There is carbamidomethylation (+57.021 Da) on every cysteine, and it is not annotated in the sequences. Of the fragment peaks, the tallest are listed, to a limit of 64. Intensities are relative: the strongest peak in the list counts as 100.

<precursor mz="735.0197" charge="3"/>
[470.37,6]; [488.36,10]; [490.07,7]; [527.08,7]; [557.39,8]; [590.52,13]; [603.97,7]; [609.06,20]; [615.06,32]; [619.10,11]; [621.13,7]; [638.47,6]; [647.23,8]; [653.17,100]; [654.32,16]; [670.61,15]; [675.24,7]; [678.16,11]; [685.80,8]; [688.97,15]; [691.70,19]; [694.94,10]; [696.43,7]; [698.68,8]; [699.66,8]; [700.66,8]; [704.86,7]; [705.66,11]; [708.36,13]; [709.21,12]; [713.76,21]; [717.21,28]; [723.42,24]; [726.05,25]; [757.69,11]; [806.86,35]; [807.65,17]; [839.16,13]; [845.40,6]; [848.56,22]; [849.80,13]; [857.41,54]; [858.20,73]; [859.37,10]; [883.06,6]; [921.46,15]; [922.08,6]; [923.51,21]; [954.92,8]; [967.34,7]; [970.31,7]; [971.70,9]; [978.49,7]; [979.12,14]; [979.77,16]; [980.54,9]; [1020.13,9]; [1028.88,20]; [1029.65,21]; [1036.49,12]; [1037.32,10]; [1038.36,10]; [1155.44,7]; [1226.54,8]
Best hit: MDDKTVNYGQERYDEIVK - near certain
PTMs: none; Molecular formula: C94H147N25O34S; Calculated monoisotopic mass: 2202.0263 Da; Matched intensity: 36%; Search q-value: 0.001; Neutral mass: 2202.037 Da
Fragment matches: 488.36 -> y4, 590.52 -> y9(2+), 619.10 -> y10(2+), 757.69 -> y12(2+), 806.86 -> y13(2+), 857.41 -> y14(2+), 921.46 -> y15(2+), 615.06 -> y15(3+), 979.12 -> y16(2+), 653.17 -> y16(3+), 1036.49 -> y17(2+), 490.07 -> b4, 967.34 -> b8, 1028.88 -> b17(2+), 470.37 -> y4-18, 1020.13 -> b17-18(2+)

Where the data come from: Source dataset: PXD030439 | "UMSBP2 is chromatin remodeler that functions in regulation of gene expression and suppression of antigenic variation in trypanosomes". The sample material stems from Trypanosoma brucei. Conditions of this sample: material: cell lysate; treatment: affinity pull-down with TbUMSBP2 bait; extract: high-salt eluate, SDS-PAGE gel band, tryptic digest. The peptides come from proteins digested with trypsin. Instrument used: LTQ Orbitrap. Fragmentation used: CID. The fragment scans are low resolution (about ±0.5 m/z).